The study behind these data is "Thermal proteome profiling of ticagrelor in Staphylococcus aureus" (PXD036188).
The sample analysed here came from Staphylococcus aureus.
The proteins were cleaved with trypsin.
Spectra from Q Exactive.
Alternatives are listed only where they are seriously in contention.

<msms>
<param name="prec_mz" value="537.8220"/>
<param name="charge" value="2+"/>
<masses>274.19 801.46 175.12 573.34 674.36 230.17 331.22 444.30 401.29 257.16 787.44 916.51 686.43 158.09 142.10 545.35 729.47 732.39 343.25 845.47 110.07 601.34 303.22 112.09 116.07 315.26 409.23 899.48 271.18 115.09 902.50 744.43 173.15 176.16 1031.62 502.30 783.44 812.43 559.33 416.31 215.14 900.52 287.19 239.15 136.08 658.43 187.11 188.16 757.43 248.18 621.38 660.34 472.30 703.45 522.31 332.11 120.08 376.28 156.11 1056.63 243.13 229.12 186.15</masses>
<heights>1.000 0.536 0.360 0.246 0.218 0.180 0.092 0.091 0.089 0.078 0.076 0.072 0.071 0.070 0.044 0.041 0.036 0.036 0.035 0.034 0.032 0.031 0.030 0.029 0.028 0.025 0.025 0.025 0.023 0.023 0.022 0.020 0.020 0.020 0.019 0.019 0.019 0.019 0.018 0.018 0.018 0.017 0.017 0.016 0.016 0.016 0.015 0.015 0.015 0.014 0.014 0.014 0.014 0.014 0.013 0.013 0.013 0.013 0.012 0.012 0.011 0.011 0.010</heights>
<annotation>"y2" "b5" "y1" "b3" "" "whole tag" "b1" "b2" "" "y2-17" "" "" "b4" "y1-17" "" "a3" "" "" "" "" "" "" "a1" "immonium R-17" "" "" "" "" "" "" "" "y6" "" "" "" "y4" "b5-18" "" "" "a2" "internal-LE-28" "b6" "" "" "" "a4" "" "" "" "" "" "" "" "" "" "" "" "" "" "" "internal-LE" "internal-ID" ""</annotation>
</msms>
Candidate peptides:
1) (tmt)-TLEIDVR (99%)
Chemical formula: C44[13C]4H84N11[15N]O15
Theoretical neutral mass: 1073.6284 Da
Mass error: +1.0 ppm
Explained intensity: 71%
Bond coverage: 6 of 6
From protein: DNA-directed RNA polymerase subunit alpha (rpoA, P66705)
Order not shown by the fragments: none